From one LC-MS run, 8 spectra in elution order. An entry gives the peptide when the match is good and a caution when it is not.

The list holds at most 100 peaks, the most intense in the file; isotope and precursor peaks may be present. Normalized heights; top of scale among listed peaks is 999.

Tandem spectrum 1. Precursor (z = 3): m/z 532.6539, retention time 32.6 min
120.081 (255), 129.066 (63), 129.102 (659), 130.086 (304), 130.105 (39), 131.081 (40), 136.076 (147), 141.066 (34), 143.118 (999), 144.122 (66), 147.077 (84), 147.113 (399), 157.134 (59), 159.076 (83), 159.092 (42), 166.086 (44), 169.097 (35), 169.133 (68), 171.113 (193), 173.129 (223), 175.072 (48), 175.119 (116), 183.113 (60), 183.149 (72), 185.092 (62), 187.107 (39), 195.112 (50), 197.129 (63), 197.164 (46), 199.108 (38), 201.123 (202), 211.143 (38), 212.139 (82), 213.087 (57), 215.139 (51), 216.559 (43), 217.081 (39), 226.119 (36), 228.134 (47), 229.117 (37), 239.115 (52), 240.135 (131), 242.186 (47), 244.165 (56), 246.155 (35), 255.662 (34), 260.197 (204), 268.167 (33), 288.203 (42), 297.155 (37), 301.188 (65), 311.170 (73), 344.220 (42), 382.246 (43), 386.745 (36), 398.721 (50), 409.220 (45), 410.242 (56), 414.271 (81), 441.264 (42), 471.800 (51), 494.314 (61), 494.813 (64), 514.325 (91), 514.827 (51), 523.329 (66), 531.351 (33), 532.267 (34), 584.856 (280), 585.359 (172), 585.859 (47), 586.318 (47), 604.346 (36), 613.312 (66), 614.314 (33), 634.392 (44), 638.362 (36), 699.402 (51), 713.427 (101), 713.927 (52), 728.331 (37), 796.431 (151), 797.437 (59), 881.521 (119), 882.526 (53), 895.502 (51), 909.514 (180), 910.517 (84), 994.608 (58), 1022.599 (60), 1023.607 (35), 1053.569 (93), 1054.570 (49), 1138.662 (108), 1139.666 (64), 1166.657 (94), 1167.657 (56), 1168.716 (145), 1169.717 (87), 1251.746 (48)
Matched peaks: 147.11 (y1+) | 260.20 (y2+) | 1168.72 (y11+) | 584.86 (y11++) | 634.39 (y12++) | 713.43 (y14++) | 171.11 (b2+) | 228.13 (b3+) | 1166.66 (b12+) | 129.10 (y1-H2O+) | 130.09 (y1-NH3+) | 242.19 (y2-H2O+) | 514.33 (y5-NH3+) | 311.17 (b4-H2O+) | 410.24 (b5-H2O+) | 143.12 (a2+) | 1138.66 (a12+) | 638.36 (internal-PVGRVE) | 130.11 (y1-H2O+ isotope) | 144.12 (a2+ isotope) | 585.36 (y11++ isotope) | 585.86 (y11++ 2nd isotope) | 713.93 (y14++ isotope) | 1139.67 (a12+ isotope) | 1167.66 (b12+ isotope) | 1169.72 (y11+ isotope)
Leading candidate: GIGTVPVGRVETGIIK
Probability correct: 0.90
Theoretical neutral mass: 1594.9406 Da; Bonds covered: 7 of 15; Termini: one end was not made by the enzyme

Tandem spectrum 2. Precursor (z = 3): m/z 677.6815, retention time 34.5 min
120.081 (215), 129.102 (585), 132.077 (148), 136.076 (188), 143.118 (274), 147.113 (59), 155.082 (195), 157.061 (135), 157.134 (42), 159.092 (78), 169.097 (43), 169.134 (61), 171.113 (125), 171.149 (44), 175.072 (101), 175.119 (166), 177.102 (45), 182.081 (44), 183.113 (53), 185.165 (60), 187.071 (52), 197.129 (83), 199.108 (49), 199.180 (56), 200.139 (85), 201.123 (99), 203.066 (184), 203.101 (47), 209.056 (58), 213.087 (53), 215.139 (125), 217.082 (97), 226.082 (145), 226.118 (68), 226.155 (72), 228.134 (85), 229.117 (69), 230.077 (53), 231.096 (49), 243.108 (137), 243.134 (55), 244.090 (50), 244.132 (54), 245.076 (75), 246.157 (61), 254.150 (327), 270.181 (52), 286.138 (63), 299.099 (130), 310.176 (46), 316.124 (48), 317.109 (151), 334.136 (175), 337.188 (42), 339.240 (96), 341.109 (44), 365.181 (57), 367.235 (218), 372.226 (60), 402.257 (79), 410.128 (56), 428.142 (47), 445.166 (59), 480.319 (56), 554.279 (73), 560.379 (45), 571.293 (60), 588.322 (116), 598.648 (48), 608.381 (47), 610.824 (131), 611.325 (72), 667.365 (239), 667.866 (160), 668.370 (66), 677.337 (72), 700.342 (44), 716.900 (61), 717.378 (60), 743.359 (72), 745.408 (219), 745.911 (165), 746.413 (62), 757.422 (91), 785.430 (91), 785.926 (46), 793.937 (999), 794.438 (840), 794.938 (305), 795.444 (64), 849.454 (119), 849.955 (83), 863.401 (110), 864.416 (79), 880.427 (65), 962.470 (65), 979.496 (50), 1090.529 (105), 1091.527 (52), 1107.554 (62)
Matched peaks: 175.12 (y1+) | 246.16 (y2+) | 402.26 (y3+) | 588.32 (y5+) | 880.43 (y7+) | 979.50 (y8+) | 1107.55 (y9+) | 554.28 (y9++) | 610.82 (y10++) | 667.37 (y11++) | 716.90 (y12++) | 745.41 (y13++) | 793.94 (y14++) | 203.07 (b2+) | 317.11 (b3+) | 445.17 (b4+) | 571.29 (y5-NH3+) | 700.34 (y6-NH3+) | 863.40 (y7-NH3+) | 962.47 (y8-NH3+) | 1090.53 (y9-NH3+) | 785.43 (y14-NH3++) | 849.45 (y15-NH3++) | 299.10 (b3-H2O+) | 428.14 (b4-NH3+) | 175.07 (a2+) | 254.15 (internal-PGV) | 270.18 (internal-GVL) | 367.24 (internal-PGVL) | 480.32 (internal-PGVLI) | 608.38 (internal-PGVLIQ) | 136.08 (imm(Y)) | 611.33 (y10++ isotope) | 667.87 (y11++ isotope) | 668.37 (y11++ 2nd isotope) | 745.91 (y13++ isotope) | 746.41 (y13++ 2nd isotope) | 785.93 (y14-NH3++ isotope) | 794.44 (y14++ isotope) | 794.94 (y14++ 2nd isotope) | 795.44 (y14++ 3rd isotope) | 849.96 (y15-NH3++ isotope) | 1091.53 (y9-NH3+ isotope)
Leading candidate: SDNQPGVLIQVYEGERAR
Probability correct: 0.99
Theoretical neutral mass: 2030.0181 Da; Bonds covered: 14 of 17; Termini: one end was not made by the enzyme

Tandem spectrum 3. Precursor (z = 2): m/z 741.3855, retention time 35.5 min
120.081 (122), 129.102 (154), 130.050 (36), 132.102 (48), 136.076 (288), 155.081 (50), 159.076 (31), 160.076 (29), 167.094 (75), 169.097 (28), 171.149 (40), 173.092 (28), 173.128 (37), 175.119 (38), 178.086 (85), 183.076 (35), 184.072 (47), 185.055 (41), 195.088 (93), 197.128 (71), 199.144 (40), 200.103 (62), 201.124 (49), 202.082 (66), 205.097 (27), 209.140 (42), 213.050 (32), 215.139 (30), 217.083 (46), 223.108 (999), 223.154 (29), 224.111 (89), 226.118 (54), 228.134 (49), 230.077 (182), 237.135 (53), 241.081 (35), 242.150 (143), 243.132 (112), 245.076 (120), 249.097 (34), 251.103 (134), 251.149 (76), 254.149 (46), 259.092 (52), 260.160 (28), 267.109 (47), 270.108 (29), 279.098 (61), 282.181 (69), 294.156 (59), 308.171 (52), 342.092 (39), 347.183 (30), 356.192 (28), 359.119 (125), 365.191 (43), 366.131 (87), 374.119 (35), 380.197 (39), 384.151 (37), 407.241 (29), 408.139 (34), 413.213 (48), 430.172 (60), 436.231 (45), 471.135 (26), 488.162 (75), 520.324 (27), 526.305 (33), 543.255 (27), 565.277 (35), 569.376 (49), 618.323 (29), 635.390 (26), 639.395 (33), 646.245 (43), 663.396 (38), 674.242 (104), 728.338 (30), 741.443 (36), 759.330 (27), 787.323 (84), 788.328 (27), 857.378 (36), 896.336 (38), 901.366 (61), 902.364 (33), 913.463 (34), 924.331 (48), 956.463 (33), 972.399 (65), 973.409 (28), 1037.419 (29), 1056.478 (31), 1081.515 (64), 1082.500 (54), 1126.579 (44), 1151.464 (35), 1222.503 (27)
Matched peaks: 356.19 (y3+) | 413.21 (y4+) | 230.08 (b2+) | 359.12 (b3+) | 488.16 (b4+) | 956.46 (b8+) | 1126.58 (b10+) | 201.12 (y2-H2O+) | 213.05 (b2-NH3+) | 342.09 (b3-NH3+) | 471.14 (b4-NH3+) | 202.08 (a2+)
Leading candidate: NDEELNKLLGHVT
Probability correct: 0.75
Could also be: other (confidence 0.25)

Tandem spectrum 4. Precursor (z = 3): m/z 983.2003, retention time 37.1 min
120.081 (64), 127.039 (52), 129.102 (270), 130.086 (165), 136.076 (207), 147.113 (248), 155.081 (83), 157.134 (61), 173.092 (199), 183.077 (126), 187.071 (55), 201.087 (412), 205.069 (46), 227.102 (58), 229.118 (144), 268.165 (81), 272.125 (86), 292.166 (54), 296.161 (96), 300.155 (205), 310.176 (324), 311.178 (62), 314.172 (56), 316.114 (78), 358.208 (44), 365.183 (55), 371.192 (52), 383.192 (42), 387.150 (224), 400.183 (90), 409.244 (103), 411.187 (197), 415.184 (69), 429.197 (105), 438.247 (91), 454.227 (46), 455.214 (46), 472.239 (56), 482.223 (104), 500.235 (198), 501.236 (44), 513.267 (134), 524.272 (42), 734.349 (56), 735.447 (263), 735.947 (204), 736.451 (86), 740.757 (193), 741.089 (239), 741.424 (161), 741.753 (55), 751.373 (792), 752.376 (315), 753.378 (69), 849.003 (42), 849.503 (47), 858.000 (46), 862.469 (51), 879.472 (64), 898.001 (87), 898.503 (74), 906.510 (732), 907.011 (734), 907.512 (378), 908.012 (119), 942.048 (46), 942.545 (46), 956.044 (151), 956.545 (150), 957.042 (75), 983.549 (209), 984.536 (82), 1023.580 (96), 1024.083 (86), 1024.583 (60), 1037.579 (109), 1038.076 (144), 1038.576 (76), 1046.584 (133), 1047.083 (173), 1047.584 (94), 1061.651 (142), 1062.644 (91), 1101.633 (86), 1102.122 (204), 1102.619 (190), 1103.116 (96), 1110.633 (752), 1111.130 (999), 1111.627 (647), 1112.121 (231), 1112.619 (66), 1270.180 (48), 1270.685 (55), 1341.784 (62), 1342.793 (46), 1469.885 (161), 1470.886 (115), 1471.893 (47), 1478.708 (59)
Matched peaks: 147.11 (y1+) | 310.18 (y2+) | 409.24 (y3+) | 524.27 (y4+) | 862.47 (y7+) | 1341.78 (y11+) | 1469.89 (y12+) | 735.45 (y12++) | 1110.63 (y19++) | 201.09 (b2+) | 314.17 (b3+) | 429.20 (b4+) | 500.24 (b5+) | 1478.71 (b14+) | 1270.18 (b23++) | 129.10 (y1-H2O+) | 130.09 (y1-NH3+) | 292.17 (y2-H2O+) | 1101.63 (y19-H2O++) | 1102.12 (y19-NH3++) | 183.08 (b2-H2O+) | 296.16 (b3-H2O+) | 411.19 (b4-H2O+) | 482.22 (b5-H2O+) | 173.09 (a2+) | 472.24 (a5+) | 187.07 (internal-DA) | 229.12 (internal-ID) | 300.16 (internal-AID) | 371.19 (internal-AIDA) | 415.18 (internal-DAID) | 438.25 (internal-PPSR) | 454.23 (internal-PLQD) | 136.08 (imm(Y)) | 311.18 (y2+ isotope) | 501.24 (b5+ isotope) | 735.95 (y12++ isotope) | 736.45 (y12++ 2nd isotope) | 1102.62 (y19-NH3++ isotope) | 1103.12 (y19-NH3++ 2nd isotope) | 1111.13 (y19++ isotope) | 1111.63 (y19++ 2nd isotope) | 1112.12 (y19++ 3rd isotope) | 1270.69 (b23++ isotope) | 1342.79 (y11+ isotope) | 1470.89 (y12+ isotope) | 1471.89 (y12+ 2nd isotope)
Leading candidate: EAIDAIDPPSRPTDKPLRLPLQDVYK
Probability correct: 0.99
Theoretical neutral mass: 2946.5815 Da; Bonds covered: 12 of 25; Termini: one end was not made by the enzyme

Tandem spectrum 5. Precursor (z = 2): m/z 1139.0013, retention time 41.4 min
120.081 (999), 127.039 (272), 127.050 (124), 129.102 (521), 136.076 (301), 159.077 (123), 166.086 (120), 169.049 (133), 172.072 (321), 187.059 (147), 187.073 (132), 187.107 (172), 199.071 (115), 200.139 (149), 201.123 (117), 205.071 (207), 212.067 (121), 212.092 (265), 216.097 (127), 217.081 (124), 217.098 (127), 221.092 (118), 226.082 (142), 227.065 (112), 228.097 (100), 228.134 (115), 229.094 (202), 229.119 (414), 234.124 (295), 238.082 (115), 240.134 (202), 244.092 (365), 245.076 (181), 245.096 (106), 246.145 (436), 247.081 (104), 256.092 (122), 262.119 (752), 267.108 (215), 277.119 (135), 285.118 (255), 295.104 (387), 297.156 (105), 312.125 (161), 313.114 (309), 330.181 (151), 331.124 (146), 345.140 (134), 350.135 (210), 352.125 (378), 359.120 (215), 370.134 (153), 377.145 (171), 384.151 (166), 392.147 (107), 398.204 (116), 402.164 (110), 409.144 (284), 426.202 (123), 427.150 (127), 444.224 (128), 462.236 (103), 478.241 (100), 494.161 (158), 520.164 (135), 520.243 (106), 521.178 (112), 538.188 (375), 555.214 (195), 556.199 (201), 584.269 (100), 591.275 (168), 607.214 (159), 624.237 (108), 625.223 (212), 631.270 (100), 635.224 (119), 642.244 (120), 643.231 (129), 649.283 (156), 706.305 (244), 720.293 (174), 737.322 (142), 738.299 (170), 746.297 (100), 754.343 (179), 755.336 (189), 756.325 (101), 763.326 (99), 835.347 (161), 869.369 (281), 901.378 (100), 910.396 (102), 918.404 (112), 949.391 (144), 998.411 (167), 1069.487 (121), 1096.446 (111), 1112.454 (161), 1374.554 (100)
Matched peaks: 246.15 (y2+) | 172.07 (b2+) | 229.09 (b3+) | 228.13 (y2-H2O+) | 229.12 (y2-NH3+) | 212.07 (b3-NH3+) | 312.13 (b4-H2O+) | 313.11 (b4-NH3+) | 370.13 (b5-NH3+) | 427.15 (b6-NH3+) | 555.21 (b7-H2O+) | 556.20 (b7-NH3+) | 642.24 (b8-H2O+) | 643.23 (b8-NH3+) | 755.34 (b9-H2O+) | 756.33 (b9-NH3+) | 918.40 (b10-H2O+) | 216.10 (internal-GTG) | 226.08 (internal-GGE-H2O) | 244.09 (internal-GGE) | 331.12 (internal-GGES) | 345.14 (internal-TGGE) | 350.14 (internal-YGE) | 359.12 (internal-DEN) | 392.15 (internal-FED) | 462.24 (internal-GEKF) | 520.24 (internal-KFED) | 120.08 (imm(F)) | 136.08 (imm(Y)) | 245.10 (internal-GGE isotope)
Leading candidate: GNGTGGESIYGEKFEDENFNL
Probability correct: 0.60
Could also be: other (confidence 0.40)

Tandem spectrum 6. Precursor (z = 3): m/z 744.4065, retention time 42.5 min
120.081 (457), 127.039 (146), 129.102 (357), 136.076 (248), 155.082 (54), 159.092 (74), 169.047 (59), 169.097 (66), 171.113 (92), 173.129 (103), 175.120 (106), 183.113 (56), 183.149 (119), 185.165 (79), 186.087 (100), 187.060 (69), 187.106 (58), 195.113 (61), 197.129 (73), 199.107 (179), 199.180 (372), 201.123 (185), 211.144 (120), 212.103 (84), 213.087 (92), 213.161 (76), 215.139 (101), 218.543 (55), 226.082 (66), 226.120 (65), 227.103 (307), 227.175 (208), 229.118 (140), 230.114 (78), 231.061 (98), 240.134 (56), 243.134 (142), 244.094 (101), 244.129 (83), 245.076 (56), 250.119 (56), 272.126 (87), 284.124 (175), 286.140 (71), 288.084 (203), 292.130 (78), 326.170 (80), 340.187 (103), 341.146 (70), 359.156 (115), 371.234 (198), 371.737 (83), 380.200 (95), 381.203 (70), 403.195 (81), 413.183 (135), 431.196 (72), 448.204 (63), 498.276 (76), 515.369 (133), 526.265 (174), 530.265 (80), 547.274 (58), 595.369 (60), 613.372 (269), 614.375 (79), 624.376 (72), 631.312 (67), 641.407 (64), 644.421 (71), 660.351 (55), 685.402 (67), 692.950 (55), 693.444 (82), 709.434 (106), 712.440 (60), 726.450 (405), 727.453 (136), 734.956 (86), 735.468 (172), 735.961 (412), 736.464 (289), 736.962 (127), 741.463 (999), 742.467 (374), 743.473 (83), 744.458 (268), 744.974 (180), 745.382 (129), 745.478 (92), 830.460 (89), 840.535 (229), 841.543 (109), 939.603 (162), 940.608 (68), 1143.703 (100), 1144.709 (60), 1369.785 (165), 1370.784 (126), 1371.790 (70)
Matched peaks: 515.37 (y4+) | 644.42 (y5+) | 741.46 (y6+) | 371.23 (y6++) | 840.54 (y7+) | 939.60 (y8+) | 1143.70 (y10+) | 1369.79 (y12+) | 685.40 (y12++) | 227.18 (b2+) | 129.10 (y1-H2O+) | 199.18 (a2+) | 284.12 (internal-PEG) | 326.17 (internal-VPE) | 431.20 (internal-PEGF) | 530.27 (internal-PEGFV) | 120.08 (imm(F)) | 136.08 (imm(Y)) | 371.74 (y6++ isotope) | 742.47 (y6+ isotope) | 743.47 (y6+ 2nd isotope) | 841.54 (y7+ isotope) | 940.61 (y8+ isotope) | 1144.71 (y10+ isotope) | 1370.78 (y12+ isotope) | 1371.79 (y12+ 2nd isotope)
Leading candidate: ILENYQTPEGFVVPEVLRK
Probability correct: 0.99
Theoretical neutral mass: 2230.1998 Da; Bonds covered: 8 of 18; Termini: one end was not made by the enzyme

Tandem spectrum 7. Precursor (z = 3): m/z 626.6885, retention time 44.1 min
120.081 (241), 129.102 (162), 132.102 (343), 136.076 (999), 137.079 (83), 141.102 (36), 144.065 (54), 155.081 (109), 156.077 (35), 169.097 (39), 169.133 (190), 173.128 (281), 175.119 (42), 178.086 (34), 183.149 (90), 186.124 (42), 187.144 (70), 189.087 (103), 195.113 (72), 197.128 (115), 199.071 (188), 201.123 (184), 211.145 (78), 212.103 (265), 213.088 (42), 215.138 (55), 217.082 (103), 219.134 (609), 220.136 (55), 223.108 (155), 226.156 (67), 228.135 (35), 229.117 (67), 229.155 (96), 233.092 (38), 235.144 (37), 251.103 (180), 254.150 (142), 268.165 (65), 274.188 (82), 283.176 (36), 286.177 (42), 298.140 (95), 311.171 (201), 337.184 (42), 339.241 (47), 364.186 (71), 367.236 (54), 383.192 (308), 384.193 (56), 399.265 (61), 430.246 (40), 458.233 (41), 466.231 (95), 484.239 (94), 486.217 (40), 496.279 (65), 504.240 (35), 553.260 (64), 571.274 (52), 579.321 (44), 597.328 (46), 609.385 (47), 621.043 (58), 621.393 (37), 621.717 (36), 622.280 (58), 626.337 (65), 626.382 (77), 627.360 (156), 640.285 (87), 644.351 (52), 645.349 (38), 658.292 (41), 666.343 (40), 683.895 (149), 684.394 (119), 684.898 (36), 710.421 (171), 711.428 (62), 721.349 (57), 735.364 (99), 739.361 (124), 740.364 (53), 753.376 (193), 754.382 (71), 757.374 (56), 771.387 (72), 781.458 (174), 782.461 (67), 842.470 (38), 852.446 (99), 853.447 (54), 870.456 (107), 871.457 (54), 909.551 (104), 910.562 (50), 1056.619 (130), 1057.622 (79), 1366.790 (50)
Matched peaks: 132.10 (y1+) | 710.42 (y6+) | 781.46 (y7+) | 909.55 (y8+) | 1056.62 (y9+) | 1366.79 (y12+) | 683.90 (y12++) | 217.08 (b2+) | 229.12 (y2-H2O+) | 199.07 (b2-H2O+) | 298.14 (b3-H2O+) | 189.09 (a2+) | 120.08 (imm(F)) | 684.39 (y12++ isotope) | 684.90 (y12++ 2nd isotope) | 711.43 (y6+ isotope) | 782.46 (y7+ isotope) | 910.56 (y8+ isotope) | 1057.62 (y9+ isotope)
Leading candidate: DTVPVPNVFKAPIRPDI
Probability correct: 0.90
Theoretical neutral mass: 1877.0411 Da; Bonds covered: 7 of 16; Termini: one end was not made by the enzyme

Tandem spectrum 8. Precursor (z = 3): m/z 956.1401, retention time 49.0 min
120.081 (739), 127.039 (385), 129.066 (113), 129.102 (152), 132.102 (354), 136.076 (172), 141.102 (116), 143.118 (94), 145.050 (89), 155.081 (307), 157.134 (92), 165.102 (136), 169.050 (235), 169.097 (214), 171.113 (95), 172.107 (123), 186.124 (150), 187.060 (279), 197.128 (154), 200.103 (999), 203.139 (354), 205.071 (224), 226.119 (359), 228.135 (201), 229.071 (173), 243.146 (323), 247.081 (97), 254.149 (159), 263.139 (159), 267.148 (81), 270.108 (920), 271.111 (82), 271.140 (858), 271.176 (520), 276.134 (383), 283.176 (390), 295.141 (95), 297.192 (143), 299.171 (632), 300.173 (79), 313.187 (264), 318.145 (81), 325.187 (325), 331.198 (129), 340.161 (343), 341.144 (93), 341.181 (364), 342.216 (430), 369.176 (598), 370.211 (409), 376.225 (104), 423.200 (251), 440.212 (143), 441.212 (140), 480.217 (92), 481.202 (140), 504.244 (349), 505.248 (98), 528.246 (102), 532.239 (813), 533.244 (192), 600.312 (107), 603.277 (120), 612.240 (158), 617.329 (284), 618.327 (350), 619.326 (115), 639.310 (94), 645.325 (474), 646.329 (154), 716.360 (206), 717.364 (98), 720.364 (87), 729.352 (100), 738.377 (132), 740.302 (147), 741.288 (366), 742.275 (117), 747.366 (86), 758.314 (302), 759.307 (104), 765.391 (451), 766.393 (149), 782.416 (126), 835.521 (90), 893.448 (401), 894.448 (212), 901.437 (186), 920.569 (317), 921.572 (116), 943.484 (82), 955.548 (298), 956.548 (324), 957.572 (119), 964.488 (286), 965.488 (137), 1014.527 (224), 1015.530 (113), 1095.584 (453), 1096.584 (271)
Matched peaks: 132.10 (y1+) | 203.14 (y2+) | 331.20 (y3+) | 1095.58 (y10+) | 129.07 (b2+) | 200.10 (b3+) | 299.17 (b4+) | 370.21 (b5+) | 639.31 (b8+) | 738.38 (b9+) | 901.44 (b10+) | 1014.53 (b11+) | 313.19 (y3-H2O+) | 720.36 (b9-H2O+) | 172.11 (a3+) | 271.18 (a4+) | 342.22 (a5+) | 226.12 (internal-APG) | 228.14 (internal-GAV) | 270.11 (internal-PGD) | 283.18 (internal-PGK) | 325.19 (internal-VAPG) | 340.16 (internal-PAGN) | 341.14 (internal-APGD) | 369.18 (internal-PGDV) | 376.23 (internal-VYI) | 423.20 (internal-FFQ) | 441.21 (internal-PAGNT) | 532.24 (internal-PGDVY) | 618.33 (internal-PGKTSF) | 645.33 (internal-PGDVYI) | 120.08 (imm(F)) | 136.08 (imm(Y)) | 271.11 (internal-PGD isotope) | 300.17 (b4+ isotope) | 533.24 (internal-PGDVY isotope) | 619.33 (internal-PGKTSF isotope) | 646.33 (internal-PGDVYI isotope) | 1015.53 (b11+ isotope) | 1096.58 (y10+ isotope)
Leading candidate: AGAVAPGDVYIPAGNTGMEPGKTSFFQAL
Probability correct: 0.90
Theoretical neutral mass: 2865.4007 Da; Bonds covered: 12 of 28; Termini: one end was not made by the enzyme

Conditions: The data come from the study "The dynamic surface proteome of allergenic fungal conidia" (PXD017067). Experimental condition: organism: Alternaria alternata; material: resting conidia. Peptides were produced with trypsin as the protease. Tandem mass spectra were obtained on Q Exactive.